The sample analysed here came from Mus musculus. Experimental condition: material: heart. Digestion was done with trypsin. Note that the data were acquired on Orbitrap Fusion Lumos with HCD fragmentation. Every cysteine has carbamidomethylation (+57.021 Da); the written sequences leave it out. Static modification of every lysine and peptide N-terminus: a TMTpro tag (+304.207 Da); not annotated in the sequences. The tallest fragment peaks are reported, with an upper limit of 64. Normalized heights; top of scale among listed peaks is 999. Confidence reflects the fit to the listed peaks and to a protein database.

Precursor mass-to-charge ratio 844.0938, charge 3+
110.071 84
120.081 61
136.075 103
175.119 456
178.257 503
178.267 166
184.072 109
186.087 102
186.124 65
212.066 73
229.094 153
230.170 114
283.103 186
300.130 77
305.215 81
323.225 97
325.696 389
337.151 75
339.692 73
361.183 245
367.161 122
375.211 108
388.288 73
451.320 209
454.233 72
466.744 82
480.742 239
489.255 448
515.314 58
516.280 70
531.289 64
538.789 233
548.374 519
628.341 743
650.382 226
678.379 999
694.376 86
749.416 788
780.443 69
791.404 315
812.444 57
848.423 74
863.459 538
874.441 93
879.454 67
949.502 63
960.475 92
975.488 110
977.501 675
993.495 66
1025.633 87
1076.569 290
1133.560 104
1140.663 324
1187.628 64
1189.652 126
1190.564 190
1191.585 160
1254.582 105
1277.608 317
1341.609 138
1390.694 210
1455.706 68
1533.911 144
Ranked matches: {"D[Dehydrated]LYANNVLSGGTTM[Oxidation]YPGIADR": "highly likely"}
Modified residues: dehydration on D1 and oxidation on M14
Monoisotopic mass: 2529.2494 Da
Precursor error: +4.0 ppm
Intensity explained: 57%
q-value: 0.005
Measured neutral mass: 2529.260 Da
Order not fixed by the main ion series: D1-L2, G10-M14, G17-I18, A19-D20
Interpreted peaks: y1 +R (175.12), y3 +AD (361.18), y5 +GI (531.29), y6 +P (628.34), y7 +Y (791.40), y12 (1254.58), y13 +S (1341.61), b2 +D[Dehydrated]L (515.31), b3 +Y (678.38), b4 +A (749.42), b5 +N (863.46), b6 +N (977.50), b7 +V (1076.57), b8 +L (1189.65), y8-CH4SO (874.44), y9-CH4SO (975.49), y11-CH4SO (1133.56), y13-CH4SO (1277.61), y14-CH4SO (1390.69), b6-NH3 (960.48), a3 (650.38), a6 (949.50), int. AN (186.09), int. NN (229.09), int. ANN (300.13), int. PGIAD (454.23), Imm-Y (136.08), intact tag (305.22)